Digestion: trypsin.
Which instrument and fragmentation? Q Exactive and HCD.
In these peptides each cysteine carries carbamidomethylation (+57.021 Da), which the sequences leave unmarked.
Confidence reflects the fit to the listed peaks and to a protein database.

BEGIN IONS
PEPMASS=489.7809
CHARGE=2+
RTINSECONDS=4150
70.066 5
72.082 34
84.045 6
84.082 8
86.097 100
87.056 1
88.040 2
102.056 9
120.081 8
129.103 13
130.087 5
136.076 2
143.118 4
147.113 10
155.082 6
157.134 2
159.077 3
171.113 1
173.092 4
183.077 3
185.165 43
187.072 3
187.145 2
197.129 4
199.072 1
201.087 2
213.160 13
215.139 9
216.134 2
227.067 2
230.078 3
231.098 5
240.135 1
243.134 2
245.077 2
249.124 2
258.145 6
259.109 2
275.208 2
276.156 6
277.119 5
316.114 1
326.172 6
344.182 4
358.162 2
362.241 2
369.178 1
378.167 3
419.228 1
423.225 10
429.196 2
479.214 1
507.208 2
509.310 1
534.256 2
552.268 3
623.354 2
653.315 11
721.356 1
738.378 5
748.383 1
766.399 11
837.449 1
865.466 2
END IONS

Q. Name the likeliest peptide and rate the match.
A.
1) LVITEFEK - 99%

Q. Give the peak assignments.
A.
ion	m/z
immonium V	72.08
immonium E-H2O	84.05
immonium K-NH3	84.08
immonium L/I	86.10
immonium E	102.06
immonium F	120.08
y1-H2O	129.10
y1-NH3	130.09
y1	147.11
a2	185.17
int. IT-CO	187.15
int. IT-H2O	197.13
b2	213.16
int. IT	215.14
int. TE	231.10
int. EF-CO	249.12
y2-H2O	258.15
int. EF-H2O	259.11
y2	276.16
int. EF	277.12
int. ITE-H2O	326.17
int. ITE	344.18
int. TEF	378.17
y3	423.23
int. TEFE	507.21
y4-H2O	534.26
y4	552.27
y5	653.32
y6-H2O	748.38
y6	766.40
y7	865.47